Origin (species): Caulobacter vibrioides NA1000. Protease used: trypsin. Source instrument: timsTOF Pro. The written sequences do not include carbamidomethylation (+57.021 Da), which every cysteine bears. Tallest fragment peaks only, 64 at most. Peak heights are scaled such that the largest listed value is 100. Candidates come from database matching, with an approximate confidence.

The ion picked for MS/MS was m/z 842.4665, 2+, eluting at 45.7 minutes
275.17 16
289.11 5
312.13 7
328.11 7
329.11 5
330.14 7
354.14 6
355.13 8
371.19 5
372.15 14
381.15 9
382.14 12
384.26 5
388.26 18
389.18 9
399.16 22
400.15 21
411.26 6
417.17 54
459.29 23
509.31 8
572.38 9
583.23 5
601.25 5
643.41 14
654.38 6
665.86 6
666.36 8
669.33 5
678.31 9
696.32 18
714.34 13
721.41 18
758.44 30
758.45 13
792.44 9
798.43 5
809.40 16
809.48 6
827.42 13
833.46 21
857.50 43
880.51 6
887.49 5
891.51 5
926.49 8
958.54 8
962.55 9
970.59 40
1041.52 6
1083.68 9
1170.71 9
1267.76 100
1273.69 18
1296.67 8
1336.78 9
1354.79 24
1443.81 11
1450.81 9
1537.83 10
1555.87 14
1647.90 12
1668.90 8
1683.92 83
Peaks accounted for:
275.17 → y3
289.11 → internal SNS
312.13 → b4-H2O
330.14 → b4
371.19 → internal DALA
388.26 → y4
389.18 → a5
399.16 → b5-H2O
400.15 → b5-NH3
411.26 → internal PSLL
417.17 → b5
459.29 → y5
572.38 → y6
601.25 → b7
643.41 → y7
714.34 → b8
758.44 → y8
809.40 → b9-H2O
827.42 → b9
833.46 → precursor-H2O++
857.50 → y9
926.49 → b10
970.59 → y10
1041.52 → b11
1083.68 → y11
1170.71 → y12
1267.76 → y13
1296.67 → b14
1336.78 → y14-H2O
1354.79 → y14
1450.81 → y15-H2O
1537.83 → b17
1555.87 → y16
1683.92 → precursor
Leading candidate: GASNSPSLLVDALAIAGK
Conf.: 0.99
Could also be: none close
Modifications: none | Molecular formula: C73H126N20O25 | Calculated monoisotopic mass: 1682.9203 Da | Protein match: Zn-dependent protease family protein (CCNA_00311, A0A0H3C495) | Protein's organism: Caulobacter vibrioides | Precursor neutral mass: 1682.918 Da